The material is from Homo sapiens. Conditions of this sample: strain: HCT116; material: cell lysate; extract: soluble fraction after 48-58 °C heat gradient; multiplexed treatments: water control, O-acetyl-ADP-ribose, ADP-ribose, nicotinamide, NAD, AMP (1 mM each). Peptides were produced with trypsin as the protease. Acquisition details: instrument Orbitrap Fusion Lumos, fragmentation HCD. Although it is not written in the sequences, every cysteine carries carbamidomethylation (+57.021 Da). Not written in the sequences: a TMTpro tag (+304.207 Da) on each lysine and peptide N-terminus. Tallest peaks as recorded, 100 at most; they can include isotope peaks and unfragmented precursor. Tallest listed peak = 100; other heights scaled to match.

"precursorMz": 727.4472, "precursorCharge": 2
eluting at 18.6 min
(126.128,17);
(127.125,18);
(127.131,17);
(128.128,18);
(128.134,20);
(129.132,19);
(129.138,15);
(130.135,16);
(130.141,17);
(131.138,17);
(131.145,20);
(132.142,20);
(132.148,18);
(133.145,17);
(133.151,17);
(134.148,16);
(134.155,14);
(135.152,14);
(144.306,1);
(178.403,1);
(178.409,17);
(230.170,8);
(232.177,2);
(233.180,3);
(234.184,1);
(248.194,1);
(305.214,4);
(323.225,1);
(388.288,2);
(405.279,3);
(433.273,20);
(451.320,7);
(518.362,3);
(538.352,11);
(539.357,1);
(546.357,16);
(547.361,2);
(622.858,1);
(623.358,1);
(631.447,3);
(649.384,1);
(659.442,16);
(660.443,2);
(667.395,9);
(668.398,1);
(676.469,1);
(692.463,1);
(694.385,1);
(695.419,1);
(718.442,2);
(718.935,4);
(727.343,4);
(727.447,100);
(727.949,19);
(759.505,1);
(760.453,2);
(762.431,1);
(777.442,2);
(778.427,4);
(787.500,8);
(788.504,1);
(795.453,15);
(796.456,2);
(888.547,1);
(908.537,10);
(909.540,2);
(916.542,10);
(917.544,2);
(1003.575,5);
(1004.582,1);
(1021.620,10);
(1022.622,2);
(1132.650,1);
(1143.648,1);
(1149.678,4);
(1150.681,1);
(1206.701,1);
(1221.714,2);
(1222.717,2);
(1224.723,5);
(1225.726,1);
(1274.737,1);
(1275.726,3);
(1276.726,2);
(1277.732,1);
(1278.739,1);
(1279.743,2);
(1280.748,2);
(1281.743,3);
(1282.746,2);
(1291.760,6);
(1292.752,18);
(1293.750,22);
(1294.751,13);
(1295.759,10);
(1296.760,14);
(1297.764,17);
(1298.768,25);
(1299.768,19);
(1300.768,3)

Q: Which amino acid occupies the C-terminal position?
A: Lysine (K)

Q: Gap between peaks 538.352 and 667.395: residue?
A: Gap of 129.043 observed, consistent with residue mass 129.043 for glutamate (E).

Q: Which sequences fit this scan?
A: QLIQESK
Chance of being right: 0.99
Other possibilities: none close

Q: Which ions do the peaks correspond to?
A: reporter at 126.128; reporter at 127.125; reporter at 127.131; reporter at 128.128; reporter at 128.134; reporter at 129.132; reporter at 129.138; reporter at 130.135; reporter at 130.141; reporter at 131.138; reporter at 131.145; reporter at 132.142; reporter at 132.148; reporter at 133.145; reporter at 133.151; reporter at 134.148; reporter at 134.155; reporter at 135.152; tag ion at 305.214; a1 at 405.279; b1 at 433.273; y1 at 451.320; a2 at 518.362; y2 at 538.352; y2 isotope at 539.357; b2 at 546.357; b2 isotope at 547.361; a3 at 631.447; y3-H2O at 649.384; b3 at 659.442; b3 isotope at 660.443; y3 at 667.395; y3 isotope at 668.398; precursor-H2O++ at 718.442; precursor-NH3++ at 718.935; precursor++ at 727.447; precursor++ isotope at 727.949; a4 at 759.505; y4-H2O at 777.442; y4-NH3 at 778.427; b4 at 787.500; b4 isotope at 788.504; y4 at 795.453; y4 isotope at 796.456; a5 at 888.547; y5 at 908.537; y5 isotope at 909.540; b5 at 916.542; b5 isotope at 917.544; b6 at 1003.575; b6 isotope at 1004.582; y6 at 1021.620; y6 isotope at 1022.622

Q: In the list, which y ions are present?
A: y1, y2, y3, y4, y5 and y6.

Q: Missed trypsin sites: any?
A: The peptide contains none.

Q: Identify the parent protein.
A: Protein Red (IK, Q13123), residues 145 to 151.